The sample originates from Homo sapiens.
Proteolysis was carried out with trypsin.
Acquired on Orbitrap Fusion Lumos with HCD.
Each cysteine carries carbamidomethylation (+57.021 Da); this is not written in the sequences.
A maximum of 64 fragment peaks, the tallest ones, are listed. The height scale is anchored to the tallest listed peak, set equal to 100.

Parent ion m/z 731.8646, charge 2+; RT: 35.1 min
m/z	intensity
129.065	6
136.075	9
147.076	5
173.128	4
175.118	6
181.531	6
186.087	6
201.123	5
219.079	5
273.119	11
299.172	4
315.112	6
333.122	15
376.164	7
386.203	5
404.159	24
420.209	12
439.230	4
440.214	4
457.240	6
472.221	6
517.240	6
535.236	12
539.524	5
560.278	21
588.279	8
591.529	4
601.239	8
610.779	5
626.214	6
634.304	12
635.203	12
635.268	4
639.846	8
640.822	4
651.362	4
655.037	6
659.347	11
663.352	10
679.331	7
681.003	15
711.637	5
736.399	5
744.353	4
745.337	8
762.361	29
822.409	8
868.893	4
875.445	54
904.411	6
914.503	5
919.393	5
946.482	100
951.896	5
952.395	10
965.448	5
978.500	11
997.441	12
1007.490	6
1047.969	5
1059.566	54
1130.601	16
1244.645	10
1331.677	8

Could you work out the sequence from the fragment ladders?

The precursor at m/z 731.8646, charge 2+, has a neutral mass of 1461.715 Da.

The y series is read from the C-terminus and starts from water plus a proton (19.018):
y? 420.209: +401.191 = unidentified residues
y? 535.236: +115.027 = D
y? 634.304: +99.068 = V
y? 762.361: +128.057 = Q
y? 875.445: +113.084 = L/I
y? 946.482: +71.037 = A
y? 1059.566: +113.084 = L/I
y? 1130.601: +71.035 = A
y? 1244.645: +114.044 = N
y? 1331.677: +87.032 = S
Final y -> MH+: 131.04 = M

We read the b series from the N-terminus, starting from a proton (1.007):
b2 219.079: +218.072 = a gap (could be A + M(+15.99), or M + S, in either order)
b3 333.122: +114.043 = N
b4 404.159: +71.037 = A
b5 517.240: +113.081 = L/I
b6 588.279: +71.039 = A

That gives MSNALALQVD[401.191 Da]; these steps do not settle the rest. L stands for leucine or isoleucine, which have the same mass.

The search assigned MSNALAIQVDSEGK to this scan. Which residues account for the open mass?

Gap 401.191 -> SEGK (401.191)
Whole peptide: calculated 1461.713 Da, measured 1461.715.

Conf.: 99%
Peak identities:
  186.09 int(NA)
  219.08 b2+
  273.12 int(SNA)
  299.17 int(NAL)
  315.11 b3-H2O+
  333.12 b3+
  376.16 a4+
  386.20 int(SNAL)
  404.16 b4+
  420.21 y4+
  517.24 b5+
  535.24 y5+
  588.28 b6+
  634.30 y6+
  744.35 y7-H2O+
  745.34 y7-NH3+
  762.36 y7+
  875.45 y8+
  946.48 y9+
  1059.57 y10+
  1130.60 y11+
  1244.65 y12+
  1331.68 y13+